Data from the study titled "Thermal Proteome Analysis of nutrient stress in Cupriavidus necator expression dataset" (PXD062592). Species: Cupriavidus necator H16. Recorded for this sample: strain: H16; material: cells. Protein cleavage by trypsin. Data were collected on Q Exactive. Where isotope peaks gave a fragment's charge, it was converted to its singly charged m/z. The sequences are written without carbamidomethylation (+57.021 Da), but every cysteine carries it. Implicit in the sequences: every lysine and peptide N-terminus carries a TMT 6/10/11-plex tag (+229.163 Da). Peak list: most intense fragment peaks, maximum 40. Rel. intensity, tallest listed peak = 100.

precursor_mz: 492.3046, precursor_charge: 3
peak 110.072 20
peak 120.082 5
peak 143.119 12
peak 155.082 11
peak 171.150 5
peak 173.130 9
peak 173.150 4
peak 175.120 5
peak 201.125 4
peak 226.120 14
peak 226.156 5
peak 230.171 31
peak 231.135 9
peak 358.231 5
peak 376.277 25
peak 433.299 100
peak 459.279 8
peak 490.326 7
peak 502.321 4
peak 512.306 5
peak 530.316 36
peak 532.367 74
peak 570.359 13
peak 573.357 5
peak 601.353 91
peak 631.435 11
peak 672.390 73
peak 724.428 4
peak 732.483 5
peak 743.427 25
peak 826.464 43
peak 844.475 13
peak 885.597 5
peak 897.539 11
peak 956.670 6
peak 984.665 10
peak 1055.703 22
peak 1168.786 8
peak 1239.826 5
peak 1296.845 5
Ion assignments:
* 376.28 = y1
* 433.30 = y2
* 532.37 = y3
* 631.44 = y4
* 732.48 = y5
* 358.23 = b2
* 459.28 = b3
* 530.32 = b4
* 601.35 = b5
* 672.39 = b6
* 743.43 = b7
* 844.48 = b8
* 512.31 = b4-H2O
* 826.46 = b8-H2O
* 502.32 = a4
* 573.36 = a5
* 173.13 = int(TV-CO)
* 201.13 = int(TV)
* 230.17 = tag ion
Hits: {"GATAAAATVVGK": "99%"}
Mods: only the fixed ones; Elemental formula: C59[13C]8H117N15[15N]2O19; Precursor error: -0.1 ppm; Share of listed intensity explained: 76%; Bond coverage: 10 of 11; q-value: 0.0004; Protein match: Large ribosomal subunit protein uL18 (rplR, Q0K635); Protein positions: 67-78; Taxon: Cupriavidus necator; Observed mass: 1473.892 Da; Stretches of unproven order: G1-A2